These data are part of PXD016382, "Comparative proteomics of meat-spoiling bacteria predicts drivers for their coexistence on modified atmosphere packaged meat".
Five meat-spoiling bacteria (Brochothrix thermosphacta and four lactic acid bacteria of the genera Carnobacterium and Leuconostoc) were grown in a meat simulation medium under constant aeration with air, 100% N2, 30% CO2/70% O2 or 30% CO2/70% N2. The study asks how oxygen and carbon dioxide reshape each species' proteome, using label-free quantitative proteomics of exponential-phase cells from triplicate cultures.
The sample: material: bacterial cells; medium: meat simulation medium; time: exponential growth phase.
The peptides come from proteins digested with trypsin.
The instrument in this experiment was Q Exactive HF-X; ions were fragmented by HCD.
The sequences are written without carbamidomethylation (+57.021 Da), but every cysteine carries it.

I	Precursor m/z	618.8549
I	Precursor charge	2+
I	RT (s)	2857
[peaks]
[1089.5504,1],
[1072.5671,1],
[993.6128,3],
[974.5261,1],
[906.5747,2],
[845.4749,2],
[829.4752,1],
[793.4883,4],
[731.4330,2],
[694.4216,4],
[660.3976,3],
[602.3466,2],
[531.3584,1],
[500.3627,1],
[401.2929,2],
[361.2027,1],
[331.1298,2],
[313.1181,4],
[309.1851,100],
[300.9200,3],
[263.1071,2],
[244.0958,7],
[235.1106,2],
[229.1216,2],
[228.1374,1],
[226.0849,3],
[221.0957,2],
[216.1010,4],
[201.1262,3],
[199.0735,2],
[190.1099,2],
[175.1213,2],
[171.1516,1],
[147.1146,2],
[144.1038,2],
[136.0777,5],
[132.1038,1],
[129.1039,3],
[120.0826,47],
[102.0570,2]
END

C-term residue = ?
Lysine [K].

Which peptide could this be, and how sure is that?
NESIVYTAIVK
Estimated confidence: 0.99

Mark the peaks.
immonium E = 102.0570, y1-H2O = 129.1039, immonium Y = 136.0777, y1 = 147.1146, a2 = 216.1010, b2-H2O = 226.0849, b2 = 244.0958, b3-H2O = 313.1181, b3 = 331.1298, y5 = 531.3584, y6 = 694.4216, y7 = 793.4883, y8 = 906.5747, y9 = 993.6128, b10-H2O = 1072.5671
Likely interfering peptide: FDENACVIIR (2+), giving y1 = 175.1213, b2 = 263.1071, y3 = 401.2929, y4 = 500.3627, y5 = 660.3976, y6 = 731.4330, y7 = 845.4749, y8 = 974.5261, y9 = 1089.5504